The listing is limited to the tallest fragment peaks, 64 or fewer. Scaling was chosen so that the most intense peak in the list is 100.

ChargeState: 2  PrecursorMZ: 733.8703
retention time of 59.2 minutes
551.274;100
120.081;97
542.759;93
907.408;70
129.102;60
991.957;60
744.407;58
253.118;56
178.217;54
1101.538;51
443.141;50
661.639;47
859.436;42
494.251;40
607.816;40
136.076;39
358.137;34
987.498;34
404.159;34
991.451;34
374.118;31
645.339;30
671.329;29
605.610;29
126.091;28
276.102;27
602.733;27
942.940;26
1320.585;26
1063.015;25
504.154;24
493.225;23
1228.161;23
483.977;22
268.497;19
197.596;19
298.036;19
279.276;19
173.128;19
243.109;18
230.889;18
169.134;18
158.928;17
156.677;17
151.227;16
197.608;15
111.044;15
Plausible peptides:
1. M(ox)QQKLVDQNIFS	0.99
PTMs: oxidation on M1
Chemical formula: C63H103N17O21S
Calculated monoisotopic mass: 1465.7235 Da
Mass error: +1.7 ppm
Share of listed intensity explained: 45%
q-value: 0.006
Organism: Homo sapiens
Observed mass: 1465.726 Da
Order taken from the database: M1-Q2, K4-L5, F11-S12
Peaks accounted for: y2 at 253.118, b2 at 276.102, b3 at 404.159, b5 at 645.339, b6 at 744.407, b7 at 859.436, b8 at 987.498, b8(2+) at 494.251, b9 at 1101.538, b9(2+) at 551.274, b10(2+) at 607.816, b9-NH3(2+) at 542.759, int. QN at 243.109, int. DQN at 358.137, immonium F at 120.081

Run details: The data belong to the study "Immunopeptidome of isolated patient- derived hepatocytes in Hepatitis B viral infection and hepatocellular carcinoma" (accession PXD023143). Derived from Homo sapiens. Recorded for this sample: extract: HLA-I bound peptides (immunoprecipitation). Enzyme: none (no digestion step). The instrument was Orbitrap Fusion Lumos, and the fragmentation method was HCD.